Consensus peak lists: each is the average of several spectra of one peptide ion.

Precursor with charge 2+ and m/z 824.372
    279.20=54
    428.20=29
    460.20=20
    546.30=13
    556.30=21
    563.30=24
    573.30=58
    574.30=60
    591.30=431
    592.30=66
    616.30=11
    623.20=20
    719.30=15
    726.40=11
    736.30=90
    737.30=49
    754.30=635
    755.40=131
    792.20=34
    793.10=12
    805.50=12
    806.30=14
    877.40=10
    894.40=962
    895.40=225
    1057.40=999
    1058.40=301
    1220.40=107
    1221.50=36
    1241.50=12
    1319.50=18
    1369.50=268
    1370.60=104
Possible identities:
- LSQVYYPNM[+15.9949]EQPY - almost certain
Formula: C75H106N16O24S
Calculated mass: 1646.7287 Da
Protein match: Alpha-S1-casein (Csn1s1, P02661)
Species: Rattus norvegicus
Order not fixed by the main ion series: L1-Q3, P7-E10, P12-Y13
Ion assignments: y2 (279.20), b4 (428.20), a5 (563.30), b5-18 (573.30), b5-17 (574.30), b5 (591.30), b5 M+1 (592.30), b6-18 (736.30), b6 (754.30), b6 M+1 (755.40), y7 (894.40), y7 M+1 (895.40), y8 (1057.40), y8 M+1 (1058.40), y9 (1220.40), y9 M+1 (1221.50), b10 (1241.50), y10 (1319.50), b11 (1369.50), b11 M+1 (1370.60)

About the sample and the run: Species of origin: Rattus norvegicus. These are CID spectra. Fragment m/z values are accurate only to about 0.5.